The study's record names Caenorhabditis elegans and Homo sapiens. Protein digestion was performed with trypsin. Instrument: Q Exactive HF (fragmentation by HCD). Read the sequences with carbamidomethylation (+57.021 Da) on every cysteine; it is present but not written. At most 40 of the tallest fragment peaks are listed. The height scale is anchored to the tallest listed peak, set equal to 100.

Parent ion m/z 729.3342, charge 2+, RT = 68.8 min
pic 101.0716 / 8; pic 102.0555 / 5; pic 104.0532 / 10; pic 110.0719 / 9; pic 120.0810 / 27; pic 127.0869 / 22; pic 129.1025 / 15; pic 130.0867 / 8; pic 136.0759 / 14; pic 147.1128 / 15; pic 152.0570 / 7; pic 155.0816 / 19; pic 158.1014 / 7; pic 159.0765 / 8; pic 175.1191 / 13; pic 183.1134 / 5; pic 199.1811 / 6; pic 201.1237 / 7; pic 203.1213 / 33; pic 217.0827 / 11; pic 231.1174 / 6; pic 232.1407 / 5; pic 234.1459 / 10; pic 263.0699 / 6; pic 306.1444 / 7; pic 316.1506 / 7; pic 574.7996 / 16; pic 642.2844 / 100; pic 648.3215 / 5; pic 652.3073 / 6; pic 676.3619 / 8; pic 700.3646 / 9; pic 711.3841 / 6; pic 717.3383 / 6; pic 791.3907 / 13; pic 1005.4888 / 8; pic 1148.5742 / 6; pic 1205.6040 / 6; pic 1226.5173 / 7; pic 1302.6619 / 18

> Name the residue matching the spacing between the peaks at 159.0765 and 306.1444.
It works out to 147.0679, which fits phenylalanine (F) (residue mass 147.0684).

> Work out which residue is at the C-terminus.
That is lysine (K).

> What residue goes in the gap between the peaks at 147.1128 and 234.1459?
Taking the difference yields 87.0331, in agreement with serine (S), residue mass 87.0320.

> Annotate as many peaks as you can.
120.0810 immonium F; 147.1128 y1; 129.1025 y1-H2O; 791.3907 y8; 104.0532 immonium M; 234.1459 y2; 101.0716 immonium Q; 130.0867 y1-NH3; 1005.4888 y10; 676.3619 y7; 159.0765 b2; 306.1444 b3

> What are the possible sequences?
1) TGFM[Oxidation]DVDGGSLQSK, 0.99